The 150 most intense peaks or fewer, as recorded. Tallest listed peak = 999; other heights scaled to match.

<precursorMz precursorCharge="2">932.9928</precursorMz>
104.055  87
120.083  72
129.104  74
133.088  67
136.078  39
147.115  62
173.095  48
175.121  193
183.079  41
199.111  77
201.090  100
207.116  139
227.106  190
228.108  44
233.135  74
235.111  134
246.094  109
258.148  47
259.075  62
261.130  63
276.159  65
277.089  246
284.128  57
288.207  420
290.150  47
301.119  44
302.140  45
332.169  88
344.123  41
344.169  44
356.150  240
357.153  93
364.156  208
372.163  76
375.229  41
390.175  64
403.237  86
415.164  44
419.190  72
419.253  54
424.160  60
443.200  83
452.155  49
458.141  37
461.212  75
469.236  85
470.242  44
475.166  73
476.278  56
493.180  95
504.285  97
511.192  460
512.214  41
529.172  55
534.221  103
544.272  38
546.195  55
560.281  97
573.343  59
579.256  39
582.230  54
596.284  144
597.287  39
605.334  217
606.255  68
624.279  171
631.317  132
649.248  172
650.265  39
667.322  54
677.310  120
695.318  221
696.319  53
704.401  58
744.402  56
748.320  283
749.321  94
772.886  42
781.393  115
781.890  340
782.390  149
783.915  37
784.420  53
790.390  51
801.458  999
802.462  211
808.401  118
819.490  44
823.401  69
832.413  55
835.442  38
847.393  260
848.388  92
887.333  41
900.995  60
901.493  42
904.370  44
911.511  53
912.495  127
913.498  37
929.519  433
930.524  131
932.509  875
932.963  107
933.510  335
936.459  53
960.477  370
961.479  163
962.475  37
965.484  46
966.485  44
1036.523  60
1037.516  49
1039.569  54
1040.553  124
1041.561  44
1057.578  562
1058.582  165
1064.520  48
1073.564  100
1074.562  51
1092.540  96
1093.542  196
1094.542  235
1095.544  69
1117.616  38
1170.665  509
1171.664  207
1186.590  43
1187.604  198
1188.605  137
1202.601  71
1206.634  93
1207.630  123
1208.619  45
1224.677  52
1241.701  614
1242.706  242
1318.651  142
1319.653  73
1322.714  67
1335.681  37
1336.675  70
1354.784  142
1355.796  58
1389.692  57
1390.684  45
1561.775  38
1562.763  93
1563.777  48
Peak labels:
  175.121 y1+ +R
  288.207 y2+ +L
  403.237 y3+ +D
  504.285 y4+ +T
  605.334 y5+ +T
  704.401 y6+ +V
  801.458 y7+ +P
  929.519 y8+ +Q
  1057.578 y9+ +Q
  1170.665 y10+ +L
  1241.701 y11+ +A
  1354.784 y12+ +I
  235.111 b2+ +SF
  364.156 b3+ +E
  511.192 b4+ +M(+15.99)
  624.279 b5+ +I
  695.318 b6+ +A
  808.401 b7+ +L
  936.459 b8+ +Q
  1064.520 b9+ +Q
  911.511 y8-H2O+
  912.495 y8-NH3+
  1039.569 y9-H2O+
  1040.553 y9-NH3+
  1224.677 y11-NH3+
  493.180 b4-H2O+
  560.281 b5-CH4SO+
  631.317 b6-CH4SO+
  677.310 b6-H2O+
  744.402 b7-CH4SO+
  790.390 b7-H2O+
  207.116 a2+
  596.284 a5+
  667.322 a6+
  1036.523 a9+
  900.995 precursor-CH4SO++
  233.135 internal-M(+15.99)I-CO
  261.130 internal-M(+15.99)I
  277.089 internal-EM(+15.99)
  332.169 internal-M(+15.99)IA
  372.163 internal-EM(+15.99)I-H2O
  390.175 internal-EM(+15.99)I
  424.160 internal-FEM(+15.99)
  461.212 internal-EM(+15.99)IA
  104.055 imm(M)
  120.083 imm(F)
  597.287 a5+ isotope
  696.319 b6+ isotope
  802.462 y7+ isotope
  901.493 precursor-CH4SO++ isotope
  913.498 y8-NH3+ isotope
  930.524 y8+ isotope
  1041.561 y9-NH3+ isotope
  1058.582 y9+ isotope
  1171.664 y10+ isotope
  1242.706 y11+ isotope
  1355.796 y12+ isotope
ID: SFEM(+15.99)IALQQPVTTDLR
Estimated confidence: 99%
Modifications: oxidation on M4
Molecular formula: C81H133N21O27S
Calculated mass: 1863.9400 Da
Matched intensity: 51%
Backbone bonds with an ion: 14 of 15
Observed mass: 1863.971 Da
Residues the ladder does not order: S1-F2
Probable second peptide in the scan: EATPEELGAEMDLTVEK (2+, m/z 931.45): y1+ 147.115, b2+ 201.090, y2+ 276.159, b3+ 302.140, y3+ 375.229, y4+ 476.278, y10+ 1092.540

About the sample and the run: Recorded for this sample: material: bacterial cells; medium: meat simulation medium; time: exponential growth phase. Proteins were cut into peptides with trypsin. Fragmentation: HCD; instrument: Q Exactive HF-X.